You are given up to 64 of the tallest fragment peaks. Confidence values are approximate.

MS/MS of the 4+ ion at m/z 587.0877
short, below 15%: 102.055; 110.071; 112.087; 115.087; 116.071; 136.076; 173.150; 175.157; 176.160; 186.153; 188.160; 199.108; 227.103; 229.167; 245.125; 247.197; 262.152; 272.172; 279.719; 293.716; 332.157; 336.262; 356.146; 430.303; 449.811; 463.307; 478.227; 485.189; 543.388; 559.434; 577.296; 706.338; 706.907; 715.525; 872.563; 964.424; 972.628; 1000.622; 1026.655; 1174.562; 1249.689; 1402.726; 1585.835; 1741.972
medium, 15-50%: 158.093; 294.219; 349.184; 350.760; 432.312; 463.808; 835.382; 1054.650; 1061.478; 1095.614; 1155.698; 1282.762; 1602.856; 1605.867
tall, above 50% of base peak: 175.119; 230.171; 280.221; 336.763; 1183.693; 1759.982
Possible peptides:
1. [TMT6plex]-GK[TMT6plex]VEQLSPEEEEK[TMT6plex]R (confidence 60%)
2. other (confidence 40%)
Observed mass: 2344.322 Da
Matched peaks: 102.06 immonium E, 112.09 immonium R-NH3, 158.09 y1-NH3, 175.12 y1, 230.17 whole tag, 715.53 a3, 872.56 b4, 972.63 a5, 1000.62 b5, 1183.69 b7-NH3

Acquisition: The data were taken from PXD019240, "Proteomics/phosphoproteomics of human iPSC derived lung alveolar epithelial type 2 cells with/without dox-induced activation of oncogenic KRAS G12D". The sample was prepared from Homo sapiens. Experimental condition: strain: iPSC line with NKX2-1 GFP and SFTPC tdTomato reporters; material: iPSC-derived alveolar epithelial type 2 cells; genotype: doxycycline-inducible KRAS G12D in AAVS1; extract: whole proteome; tmt mix: doxycycline vs vehicle. The peptides result from digestion with trypsin. Source instrument: Q Exactive HF-X. The peak lists were processed by MaxQuant, which moves fragments of known charge to their 1+ m/z.